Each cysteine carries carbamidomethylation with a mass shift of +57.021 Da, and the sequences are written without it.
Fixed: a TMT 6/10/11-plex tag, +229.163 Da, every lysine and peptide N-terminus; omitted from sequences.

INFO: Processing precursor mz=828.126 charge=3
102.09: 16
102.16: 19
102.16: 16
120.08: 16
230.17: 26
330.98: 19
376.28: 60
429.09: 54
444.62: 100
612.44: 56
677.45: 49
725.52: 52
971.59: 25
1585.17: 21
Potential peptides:
1) VAVLLMDTQGAFDSQSTIK [0.90]
Modified residues: only the fixed ones
Elemental formula: C104[13C]8H186N24[15N]2O34S
Monoisotopic mass: 2481.3555 Da
Explained intensity: 54%
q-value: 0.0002
Measured neutral mass: 2481.356 Da
Residues the ladder does not order: V1-L4, M6-D7, T8-Q15, S16-I18
Matched peaks:
y1 376.28
b4 612.44
b5 725.52
y4 677.45
tag ion 230.17
b7 971.59
imm F 120.08

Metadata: Species: Rattus norvegicus. Proteolytic enzyme: trypsin. The spectra were recorded on LTQ Orbitrap Elite.